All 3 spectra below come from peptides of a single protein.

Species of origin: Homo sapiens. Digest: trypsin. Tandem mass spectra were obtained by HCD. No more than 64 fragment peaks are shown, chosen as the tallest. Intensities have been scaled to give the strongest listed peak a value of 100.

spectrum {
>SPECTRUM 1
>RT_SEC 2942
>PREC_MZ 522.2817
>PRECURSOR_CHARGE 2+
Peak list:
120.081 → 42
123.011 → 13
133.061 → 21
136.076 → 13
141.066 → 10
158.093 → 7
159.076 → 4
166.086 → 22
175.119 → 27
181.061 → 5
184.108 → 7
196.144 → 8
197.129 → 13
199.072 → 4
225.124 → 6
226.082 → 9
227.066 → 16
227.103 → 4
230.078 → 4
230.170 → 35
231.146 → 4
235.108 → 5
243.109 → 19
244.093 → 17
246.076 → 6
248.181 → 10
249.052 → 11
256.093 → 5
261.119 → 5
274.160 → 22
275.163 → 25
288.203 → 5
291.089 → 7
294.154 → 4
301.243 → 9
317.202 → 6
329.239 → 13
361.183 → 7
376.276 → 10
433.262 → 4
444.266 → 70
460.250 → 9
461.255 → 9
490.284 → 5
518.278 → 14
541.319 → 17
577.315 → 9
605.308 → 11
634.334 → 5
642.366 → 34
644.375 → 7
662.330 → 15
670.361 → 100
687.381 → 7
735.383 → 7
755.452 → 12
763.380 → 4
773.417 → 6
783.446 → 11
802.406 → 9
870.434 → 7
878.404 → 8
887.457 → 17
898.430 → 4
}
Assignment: [TMT6plex]-VDPEIQN - 0.99
Peak labels: 670.361 -> b4; 444.266 -> b2; 230.170 -> cleaved tag; 642.366 -> a4; 133.061 -> y1; 243.109 -> y2-H2O; 541.319 -> b3; 244.093 -> y2-NH3; 329.239 -> b1; 755.452 -> a5; 783.446 -> b5; 301.243 -> a1; 261.119 -> y2

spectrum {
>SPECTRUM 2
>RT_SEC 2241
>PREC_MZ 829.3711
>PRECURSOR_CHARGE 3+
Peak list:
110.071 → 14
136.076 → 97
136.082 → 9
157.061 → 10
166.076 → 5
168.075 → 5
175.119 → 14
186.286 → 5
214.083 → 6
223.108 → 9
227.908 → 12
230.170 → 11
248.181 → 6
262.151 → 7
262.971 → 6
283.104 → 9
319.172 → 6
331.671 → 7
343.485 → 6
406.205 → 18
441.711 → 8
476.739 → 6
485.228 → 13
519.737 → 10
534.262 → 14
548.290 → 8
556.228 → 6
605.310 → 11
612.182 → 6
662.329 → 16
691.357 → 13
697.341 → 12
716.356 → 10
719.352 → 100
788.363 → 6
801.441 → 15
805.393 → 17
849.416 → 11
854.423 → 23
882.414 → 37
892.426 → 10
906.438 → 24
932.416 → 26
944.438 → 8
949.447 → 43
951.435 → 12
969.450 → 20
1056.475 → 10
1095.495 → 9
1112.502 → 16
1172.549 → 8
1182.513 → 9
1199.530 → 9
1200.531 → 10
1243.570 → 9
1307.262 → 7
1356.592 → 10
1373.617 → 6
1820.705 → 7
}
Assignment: [TMT6plex]-GSSSGGGYSSGSSSYGSGGR[Deamidated]QSGSR - 0.90
Peak labels: 719.352 -> b7; 136.076 -> imm. Y; 949.447 -> y10; 882.414 -> b8; 932.416 -> y10-NH3; 854.423 -> a8; 969.450 -> b9; 406.205 -> y4; 805.393 -> y8; 662.329 -> b6; 1112.502 -> y11; 534.262 -> y5; 175.119 -> y1; 691.357 -> y6; 951.435 -> b9-H2O; 230.170 -> cleaved tag; 605.310 -> b5; 1056.475 -> b10; 1200.531 -> b12; 1356.592 -> b14-H2O; 892.426 -> y9; 1199.530 -> y12; 1095.495 -> b11-H2O; 1182.513 -> b12-H2O; 548.290 -> b4; 262.151 -> y2; 319.172 -> y3; 1373.617 -> y14; 788.363 -> y8-NH3

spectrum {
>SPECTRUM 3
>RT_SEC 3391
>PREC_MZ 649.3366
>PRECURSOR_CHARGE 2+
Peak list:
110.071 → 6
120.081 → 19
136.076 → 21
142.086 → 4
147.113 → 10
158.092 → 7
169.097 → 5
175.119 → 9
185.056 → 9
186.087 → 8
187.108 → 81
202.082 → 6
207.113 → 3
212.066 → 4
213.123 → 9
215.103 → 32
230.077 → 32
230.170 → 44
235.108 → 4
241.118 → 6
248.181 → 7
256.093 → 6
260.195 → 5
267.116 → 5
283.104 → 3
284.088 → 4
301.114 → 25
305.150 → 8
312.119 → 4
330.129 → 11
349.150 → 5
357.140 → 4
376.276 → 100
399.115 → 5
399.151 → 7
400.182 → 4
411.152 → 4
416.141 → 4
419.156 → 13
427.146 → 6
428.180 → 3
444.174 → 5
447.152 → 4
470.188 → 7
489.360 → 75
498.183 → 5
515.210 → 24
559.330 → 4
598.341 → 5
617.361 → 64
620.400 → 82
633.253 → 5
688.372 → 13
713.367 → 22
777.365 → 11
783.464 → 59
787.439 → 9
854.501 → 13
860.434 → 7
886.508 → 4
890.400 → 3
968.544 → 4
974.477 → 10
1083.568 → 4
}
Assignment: DVDNAYMIK[TMT6plex] - 0.99
Peak labels: 376.276 -> y1; 620.400 -> y3; 187.108 -> a2; 489.360 -> y2; 783.464 -> y4; 230.170 -> cleaved tag; 215.103 -> b2; 230.077 -> internal DN; 301.114 -> internal DNA; 515.210 -> b5; 136.076 -> imm. Y; 854.501 -> y5; 330.129 -> b3; 186.087 -> internal NA; 158.092 -> internal NA-CO; 202.082 -> internal DN-CO; 427.146 -> b4-NH3; 498.183 -> b5-NH3; 349.150 -> internal NAY; 444.174 -> b4; 235.108 -> internal AY; 1083.568 -> y7; 312.119 -> b3-H2O; 968.544 -> y6; 400.182 -> internal VDNA; 207.113 -> internal AY-CO

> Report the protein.
Keratin, type II cytoskeletal 2 epidermal (KRT2, P35908).

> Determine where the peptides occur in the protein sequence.
VDPEIQN (167-173), DVDNAYMIK (288-296), GSSSGGGYSSGSSSYGSGGRQSGSR (525-549).

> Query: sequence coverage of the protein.
Residue count: 41 covered of 639 total (6%).